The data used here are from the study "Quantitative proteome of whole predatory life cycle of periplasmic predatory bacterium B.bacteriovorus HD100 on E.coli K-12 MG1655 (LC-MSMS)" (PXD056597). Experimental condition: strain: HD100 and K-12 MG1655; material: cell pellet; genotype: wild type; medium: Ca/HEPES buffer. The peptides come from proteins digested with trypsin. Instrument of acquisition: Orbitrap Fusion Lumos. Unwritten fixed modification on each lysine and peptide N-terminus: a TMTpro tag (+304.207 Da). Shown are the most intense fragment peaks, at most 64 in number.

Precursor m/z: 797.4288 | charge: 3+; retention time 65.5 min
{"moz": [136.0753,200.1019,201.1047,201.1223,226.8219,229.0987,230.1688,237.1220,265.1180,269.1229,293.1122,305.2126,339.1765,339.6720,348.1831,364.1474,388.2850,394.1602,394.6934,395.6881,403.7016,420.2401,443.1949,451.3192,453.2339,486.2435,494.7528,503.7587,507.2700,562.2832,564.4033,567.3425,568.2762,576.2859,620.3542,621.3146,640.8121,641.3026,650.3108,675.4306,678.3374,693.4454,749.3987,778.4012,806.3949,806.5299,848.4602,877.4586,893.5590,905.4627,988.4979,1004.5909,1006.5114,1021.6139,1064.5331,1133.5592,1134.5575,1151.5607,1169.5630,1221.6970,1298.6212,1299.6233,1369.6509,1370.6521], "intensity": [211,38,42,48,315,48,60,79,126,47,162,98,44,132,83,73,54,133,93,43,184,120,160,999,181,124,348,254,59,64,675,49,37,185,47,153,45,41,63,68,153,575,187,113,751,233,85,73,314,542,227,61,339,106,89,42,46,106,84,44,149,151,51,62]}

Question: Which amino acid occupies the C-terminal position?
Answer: Lysine [K].

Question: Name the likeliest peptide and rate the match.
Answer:
1) DSNGQVTYEAQSLELK: almost certain

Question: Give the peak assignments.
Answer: 451.3192 is y1, 564.4033 is y2, 693.4454 is y3, 806.5299 is y4, 893.5590 is y5, 1021.6139 is y6, 1221.6970 is y8, 420.2401 is b1, 507.2700 is b2, 621.3146 is b3, 678.3374 is b4, 806.3949 is b5, 905.4627 is b6, 1006.5114 is b7, 1169.5630 is b8, 1298.6212 is b9, 1369.6509 is b10, 675.4306 is y3-H2O, 1004.5909 is y6-NH3, 848.4602 is y12-NH3++, 988.4979 is b7-H2O, 1151.5607 is b8-H2O, 778.4012 is a5, 200.1019 is internal AQ, 201.1223 is internal VT, 237.1220 is internal TY-CO, 265.1180 is internal TY, 293.1122 is internal YE, 364.1474 is internal YEA, 394.1602 is internal TYE, 136.0753 is imm Y, 305.2126 is intact tag, 1299.6233 is b9 13C, 1370.6521 is b10 13C

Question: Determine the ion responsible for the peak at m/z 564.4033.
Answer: It is y2 at m/z 564.4033: the last 2 residues (LK), charge 1+.

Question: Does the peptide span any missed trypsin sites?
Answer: No missed sites.

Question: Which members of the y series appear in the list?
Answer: y1, y2, y3, y4, y5, y6 and y8.